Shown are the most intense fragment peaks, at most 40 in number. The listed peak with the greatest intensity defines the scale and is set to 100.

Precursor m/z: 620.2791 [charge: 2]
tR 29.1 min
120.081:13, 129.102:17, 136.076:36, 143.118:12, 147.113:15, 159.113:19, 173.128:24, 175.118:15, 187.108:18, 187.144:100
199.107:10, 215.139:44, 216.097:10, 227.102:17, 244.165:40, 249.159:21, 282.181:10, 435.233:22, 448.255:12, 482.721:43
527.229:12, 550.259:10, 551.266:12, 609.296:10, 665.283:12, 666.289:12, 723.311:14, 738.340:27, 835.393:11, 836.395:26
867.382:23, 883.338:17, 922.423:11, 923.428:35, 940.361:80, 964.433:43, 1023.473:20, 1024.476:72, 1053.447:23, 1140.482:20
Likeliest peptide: VSLGC[Carbamidomethyl]C[Carbamidomethyl]DGFPK
Conf.: 99%
Chemical formula: C52H82N14O17S2
Error: +1.0 ppm
Intensity explained: 31%
Backbone bonds with an ion: 8 of 10
Measured neutral mass: 1238.544 Da
Assignments:
120.081:13 Imm-F, 129.102:17 y1-18, 136.076:36 ?, 143.118:12 ?, 147.113:15 y1, 159.113:19 a2, 173.128:24 ?, 175.118:15 ?, 187.108:18 b2, 187.144:100 ?
199.107:10 ?, 215.139:44 ?, 216.097:10 ?, 227.102:17 ?, 244.165:40 y2, 249.159:21 ?, 282.181:10 b3-18, 435.233:22 ?, 448.255:12 y4, 482.721:43 ?
527.229:12 y9(2+), 550.259:10 ?, 551.266:12 ?, 609.296:10 ?, 665.283:12 ?, 666.289:12 ?, 723.311:14 y6, 738.340:27 ?, 835.393:11 ?, 836.395:26 ?
867.382:23 ?, 883.338:17 y7, 922.423:11 ?, 923.428:35 ?, 940.361:80 y8, 964.433:43 ?, 1023.473:20 ?, 1024.476:72 ?, 1053.447:23 y9, 1140.482:20 y10

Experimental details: For digestion, trypsin was used. Fragmentation was carried out by HCD.